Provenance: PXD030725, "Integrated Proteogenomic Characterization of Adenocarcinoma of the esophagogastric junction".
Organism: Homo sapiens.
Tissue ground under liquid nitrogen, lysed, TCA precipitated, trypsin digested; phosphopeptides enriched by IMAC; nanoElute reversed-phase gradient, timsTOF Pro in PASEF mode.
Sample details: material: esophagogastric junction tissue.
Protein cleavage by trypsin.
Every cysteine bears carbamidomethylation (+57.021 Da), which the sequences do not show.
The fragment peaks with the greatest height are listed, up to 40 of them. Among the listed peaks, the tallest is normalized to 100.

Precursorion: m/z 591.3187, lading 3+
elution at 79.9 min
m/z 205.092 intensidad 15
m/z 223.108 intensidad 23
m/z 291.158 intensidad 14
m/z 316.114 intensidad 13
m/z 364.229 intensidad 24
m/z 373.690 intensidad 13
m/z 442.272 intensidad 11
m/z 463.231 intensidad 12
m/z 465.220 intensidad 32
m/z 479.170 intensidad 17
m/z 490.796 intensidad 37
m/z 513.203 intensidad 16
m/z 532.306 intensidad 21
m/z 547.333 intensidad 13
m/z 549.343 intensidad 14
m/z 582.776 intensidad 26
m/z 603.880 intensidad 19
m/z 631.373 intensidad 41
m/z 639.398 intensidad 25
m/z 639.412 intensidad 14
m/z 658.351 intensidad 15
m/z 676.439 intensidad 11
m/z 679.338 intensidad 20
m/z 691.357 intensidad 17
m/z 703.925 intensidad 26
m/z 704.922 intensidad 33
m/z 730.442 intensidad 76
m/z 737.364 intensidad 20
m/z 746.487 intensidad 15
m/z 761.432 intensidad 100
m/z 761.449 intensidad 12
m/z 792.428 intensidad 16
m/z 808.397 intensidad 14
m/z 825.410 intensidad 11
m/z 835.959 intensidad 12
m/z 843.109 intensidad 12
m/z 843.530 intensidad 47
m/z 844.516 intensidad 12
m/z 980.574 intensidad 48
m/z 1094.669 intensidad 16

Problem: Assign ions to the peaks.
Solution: y6 at 532.306; y7 +V at 631.373; y8 +V at 730.442; y9 +L at 843.530; y10(2+) +H at 490.796; y11(2+) +L at 547.333; y12(2+) +I at 603.880; y13(2+) +A at 639.398; y14(2+) +E at 703.925; y15(2+) +D at 761.432; b8(2+) at 465.220; a2 at 223.108; DEA internal at 316.114

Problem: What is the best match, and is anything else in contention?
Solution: SYDEAILHLVVAGLGSK [99%]

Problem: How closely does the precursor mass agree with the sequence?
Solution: -9.8 ppm, based on a calculated m/z of 591.3245.

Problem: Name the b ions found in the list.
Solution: b8.

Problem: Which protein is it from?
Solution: Butyrophilin subfamily 2 member A1 (BTN2A1, Q7KYR7), residues 132 to 148.

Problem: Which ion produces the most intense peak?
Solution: At m/z 761.432 the ion is y15(2+), which denotes the last 15 residues (DEAILHLVVAGLGSK), charge 2+.